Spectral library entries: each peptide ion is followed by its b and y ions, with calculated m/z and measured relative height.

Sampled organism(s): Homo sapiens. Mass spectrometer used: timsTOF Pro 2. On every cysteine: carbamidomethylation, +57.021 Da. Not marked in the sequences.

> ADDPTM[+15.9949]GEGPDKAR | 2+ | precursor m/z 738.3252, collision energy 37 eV
302.098 100 b3 / 374.251 62 y3 / 500.199 81 b5 /
586.331 30 y5 / 643.352 61 y6 / 772.395 23 y7 /
829.416 57 y8 / 833.298 60 b8 / 890.320 36 b9 /
976.452 25 y9 / 1289.579 18 y12

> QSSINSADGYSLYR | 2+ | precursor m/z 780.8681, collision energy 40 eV
538.298 58 y4 / 688.326 66 b7 / 758.383 49 y6 /
803.353 67 b8 / 873.410 67 y7 / 944.447 100 y8 /
1031.479 67 y9 / 1145.522 45 y10

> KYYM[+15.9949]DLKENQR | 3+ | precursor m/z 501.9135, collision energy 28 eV
303.178 26 y2 / 337.683 100 y5++ / 394.225 26 y6++ /
417.220 20 y3 / 546.263 33 y4 / 606.788 41 y9++ /
674.358 18 y5 / 688.319 60 y10++ / 717.291 23 b5 /
787.442 20 y6 / 830.375 29 b6 / 902.469 17 y7 /
1049.504 10 y8 / 1087.513 19 b8

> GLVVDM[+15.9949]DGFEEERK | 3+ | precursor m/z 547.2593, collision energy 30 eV
270.181 25 b3 / 369.250 30 b4 / 432.257 34 y3 /
447.719 43 y7++ / 505.233 70 y8++ / 561.299 30 y4 /
578.751 49 y9++ / 636.264 45 y10++ / 685.798 100 y11++ /
690.342 41 y5 / 735.332 45 y12++ / 803.360 26 b8 /
837.410 54 y6 / 894.432 27 y7 / 950.429 44 b9 /
1009.458 13 y8 / 1156.494 16 y9 / 1271.521 13 y10

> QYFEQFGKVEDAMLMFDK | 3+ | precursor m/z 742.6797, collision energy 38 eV
262.140 9 y2 / 409.208 75 y3 / 540.249 80 y4 /
568.240 42 b4 / 628.801 52 b10++ / 653.333 71 y5 /
692.336 55 y12++ / 696.299 58 b5 / 721.833 50 b12++ /
765.870 96 y13++ / 784.373 23 y6 / 787.353 49 b13++ /
829.899 100 y14++ / 855.410 51 y7 / 894.421 51 y15++ /
900.389 70 b7 / 967.955 49 y16++ / 970.437 42 y8 /
1049.487 82 y17++ / 1099.480 43 y9 / 1198.548 39 y10 /
1383.665 46 y12

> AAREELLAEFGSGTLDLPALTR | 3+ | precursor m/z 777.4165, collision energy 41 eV
392.222 34 b7++ / 427.740 42 b8++ / 492.261 15 b9++ /
557.268 17 b5 / 557.341 100 y5 / 565.796 10 b10++ /
637.822 43 b12++ / 670.352 29 b6 / 670.425 61 y6 /
773.399 21 b15++ / 783.436 9 b7 / 785.452 46 y7 /
830.912 31 b16++ / 854.473 30 b8 / 898.536 43 y8 /
983.516 48 b9 / 999.583 4 y9 / 1056.605 19 y10 /
1130.584 20 b10 / 1143.637 16 y11 / 1187.605 24 b11 /
1200.658 30 y12 / 1274.638 12 b12 / 1331.659 14 b13 /
1347.727 8 y13

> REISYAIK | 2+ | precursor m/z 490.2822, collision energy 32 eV
260.197 62 y2 / 286.151 39 b2 / 331.234 37 y3 /
399.235 31 b3 / 486.267 46 b4 / 494.297 20 y4 /
581.329 21 y5 / 649.330 100 b5 / 694.413 18 y6 /
720.367 90 b6 / 833.452 47 b7